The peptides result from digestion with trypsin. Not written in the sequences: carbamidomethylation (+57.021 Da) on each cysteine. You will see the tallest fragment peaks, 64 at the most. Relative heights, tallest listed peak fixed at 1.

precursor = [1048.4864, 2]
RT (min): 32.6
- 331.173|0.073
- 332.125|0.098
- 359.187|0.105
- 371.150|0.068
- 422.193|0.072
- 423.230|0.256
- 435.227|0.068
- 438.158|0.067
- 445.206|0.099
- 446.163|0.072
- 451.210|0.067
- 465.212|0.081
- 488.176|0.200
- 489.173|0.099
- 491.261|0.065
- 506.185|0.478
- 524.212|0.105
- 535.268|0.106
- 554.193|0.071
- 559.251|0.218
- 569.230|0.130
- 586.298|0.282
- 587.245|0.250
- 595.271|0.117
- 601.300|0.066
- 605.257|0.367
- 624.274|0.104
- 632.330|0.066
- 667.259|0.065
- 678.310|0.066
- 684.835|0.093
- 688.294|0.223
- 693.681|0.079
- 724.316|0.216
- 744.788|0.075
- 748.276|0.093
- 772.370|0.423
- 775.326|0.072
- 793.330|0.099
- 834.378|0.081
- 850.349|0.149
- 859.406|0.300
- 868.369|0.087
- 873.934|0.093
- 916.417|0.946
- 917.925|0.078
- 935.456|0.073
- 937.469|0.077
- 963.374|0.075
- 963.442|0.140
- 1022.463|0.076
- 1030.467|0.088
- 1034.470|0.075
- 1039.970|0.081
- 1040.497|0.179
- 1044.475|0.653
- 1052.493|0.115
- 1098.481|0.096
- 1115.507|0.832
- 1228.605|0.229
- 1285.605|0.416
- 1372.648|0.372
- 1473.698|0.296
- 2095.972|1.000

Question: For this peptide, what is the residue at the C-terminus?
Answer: R, that is, arginine.

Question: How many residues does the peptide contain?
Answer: The peptide is 20 residues long.

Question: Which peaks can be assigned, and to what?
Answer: y3 423.230, y4 586.298, y6 772.370, y7 859.406, y8 916.417, y9 1044.475, y10 1115.507, y11 1228.605, y12 1285.605, y13 1372.648, y14 1473.698, b7 724.316, b9 868.369, b11 1052.493, y10-NH3 1098.481, y13-NH3^2 678.310, b3-H2O 332.125, b5-H2O 506.185, b6-H2O 605.257, b8-H2O 793.330, b9-H2O 850.349, b10-H2O 963.442, b11-H2O 1034.470, parent-NH3^2 1039.970, parent 2095.972

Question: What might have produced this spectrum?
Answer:
- DFSSSVTSGLAQGSGEYFTR, 0.99

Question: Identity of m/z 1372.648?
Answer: Identity of m/z 1372.648: y13 - the last 13 residues (SGLAQGSGEYFTR), charge 1+.

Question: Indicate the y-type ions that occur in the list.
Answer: y3, y4, y6, y7, y8, y9, y10, y11, y12, y13 and y14.

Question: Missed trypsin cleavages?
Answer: There are none.

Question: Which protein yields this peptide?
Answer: Protein ASPARTIC PROTEASE IN GUARD CELL 2-like (LOC104225501, A0A1U7WAF0, Nicotiana sylvestris), residues 134 to 153 (other genes whose proteins hold it: 1).